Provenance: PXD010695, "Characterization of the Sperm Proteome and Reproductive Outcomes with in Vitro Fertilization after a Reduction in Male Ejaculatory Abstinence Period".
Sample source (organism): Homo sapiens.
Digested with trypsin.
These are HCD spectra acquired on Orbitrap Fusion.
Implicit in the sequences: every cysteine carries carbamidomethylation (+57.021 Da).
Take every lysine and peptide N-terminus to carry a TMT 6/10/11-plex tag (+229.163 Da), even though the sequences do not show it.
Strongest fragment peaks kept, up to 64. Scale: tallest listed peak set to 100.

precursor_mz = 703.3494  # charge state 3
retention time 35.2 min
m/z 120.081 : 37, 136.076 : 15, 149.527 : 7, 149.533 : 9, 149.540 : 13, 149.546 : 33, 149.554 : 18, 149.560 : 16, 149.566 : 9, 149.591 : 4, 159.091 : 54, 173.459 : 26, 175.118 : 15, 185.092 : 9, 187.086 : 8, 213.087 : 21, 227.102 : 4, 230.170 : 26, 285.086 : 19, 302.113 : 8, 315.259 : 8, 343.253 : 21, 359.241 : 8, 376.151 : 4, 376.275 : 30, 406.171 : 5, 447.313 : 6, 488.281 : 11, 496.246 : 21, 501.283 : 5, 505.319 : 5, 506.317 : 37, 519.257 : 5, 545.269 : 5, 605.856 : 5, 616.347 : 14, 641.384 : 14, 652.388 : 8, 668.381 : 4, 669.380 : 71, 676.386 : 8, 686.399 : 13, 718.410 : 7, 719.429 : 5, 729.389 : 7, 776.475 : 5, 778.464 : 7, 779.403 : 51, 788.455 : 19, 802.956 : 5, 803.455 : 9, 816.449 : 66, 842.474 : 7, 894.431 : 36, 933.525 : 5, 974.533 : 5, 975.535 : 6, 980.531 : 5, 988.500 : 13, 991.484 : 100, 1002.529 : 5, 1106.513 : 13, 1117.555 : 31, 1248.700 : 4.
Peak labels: y1 at 175.118; y3 at 359.241; y4 at 488.281; y5 at 616.347; y6 at 779.403; y7 at 894.431; y8 at 991.484; y8++ at 496.246; y9 at 1106.513; b1 at 343.253; b2 at 506.317; b3 at 669.380; b4 at 816.449; b5 at 1002.529; b6 at 1117.555; a1 at 315.259; a3 at 641.384; a4 at 788.455; a5 at 974.533; DP-CO internal at 185.092; DP internal at 213.087; WD internal at 302.113; PDY internal at 376.151; imm(F) at 120.081; imm(Y) at 136.076; imm(W) at 159.091; whole tag at 230.170; a5 iso1 at 975.535
Best hit: LYYFWDPDYQEALR
Match probability: 99%
Mods: only the fixed ones
Elemental formula: C99[13C]4H139N20[15N]O27
Theoretical neutral mass: 2107.0254 Da
Intensity explained: 68%
Cleavages seen: 12 of 13
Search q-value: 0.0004
Organism: Homo sapiens
Measured neutral mass: 2107.026 Da
Stretches of unproven order: A12-L13